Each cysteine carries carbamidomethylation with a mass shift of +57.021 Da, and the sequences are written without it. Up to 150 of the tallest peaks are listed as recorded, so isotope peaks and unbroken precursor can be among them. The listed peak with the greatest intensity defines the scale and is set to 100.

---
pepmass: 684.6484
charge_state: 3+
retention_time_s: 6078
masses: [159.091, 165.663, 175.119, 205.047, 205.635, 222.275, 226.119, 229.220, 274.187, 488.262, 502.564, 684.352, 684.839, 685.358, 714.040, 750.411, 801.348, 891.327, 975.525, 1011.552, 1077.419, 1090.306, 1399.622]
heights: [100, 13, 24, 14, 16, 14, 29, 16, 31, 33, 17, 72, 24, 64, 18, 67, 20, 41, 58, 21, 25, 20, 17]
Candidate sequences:
* DPYQEEEWPQGFGQLTK, 60%
Observed mass: 2050.923 Da
Assigned peaks: 750.41 y7, 975.53 y9, 488.26 y9++, 891.33 b7, 1077.42 b8, 226.12 internal PQ, 159.09 imm. W

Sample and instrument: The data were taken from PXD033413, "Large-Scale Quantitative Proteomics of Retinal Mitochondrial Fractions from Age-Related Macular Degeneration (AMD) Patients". The sample material stems from Homo sapiens. Sample details: material: retinal pigment epithelium, organelle-enriched fraction; clinical group: early AMD (Minnesota Grading System stage 2). For digestion, trypsin was used. The instrument used was Orbitrap Fusion Lumos.